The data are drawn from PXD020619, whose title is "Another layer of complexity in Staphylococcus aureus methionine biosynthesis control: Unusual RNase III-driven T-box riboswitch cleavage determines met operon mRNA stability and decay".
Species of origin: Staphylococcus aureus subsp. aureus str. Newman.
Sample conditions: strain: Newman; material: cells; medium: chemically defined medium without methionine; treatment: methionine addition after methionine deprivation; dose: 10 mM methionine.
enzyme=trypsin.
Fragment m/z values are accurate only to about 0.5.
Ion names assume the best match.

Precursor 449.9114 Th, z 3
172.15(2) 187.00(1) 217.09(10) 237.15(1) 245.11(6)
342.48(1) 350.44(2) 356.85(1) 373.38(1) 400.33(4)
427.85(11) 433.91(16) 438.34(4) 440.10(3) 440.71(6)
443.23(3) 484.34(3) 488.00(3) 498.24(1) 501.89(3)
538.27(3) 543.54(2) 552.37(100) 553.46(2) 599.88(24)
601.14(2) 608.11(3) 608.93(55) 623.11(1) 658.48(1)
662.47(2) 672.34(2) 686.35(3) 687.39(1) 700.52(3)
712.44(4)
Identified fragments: 552.37 is y9 2+, 608.93 is y10 2+, 599.88 is y10-H2O 2+, 217.09 is a2, 245.11 is b2, 501.89 is y8 2+
Putative IDs:
* MLTEQEKDIIK (firm)
Modified residues: none
Precursor error: +0.6 ppm
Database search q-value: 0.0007
Protein match: nitric oxide dioxygenase (NWMN_0175, A0A0H3K6G1)
Residues: 1-11
Taxon: Staphylococcus aureus
Stretches of unproven order: E4-K11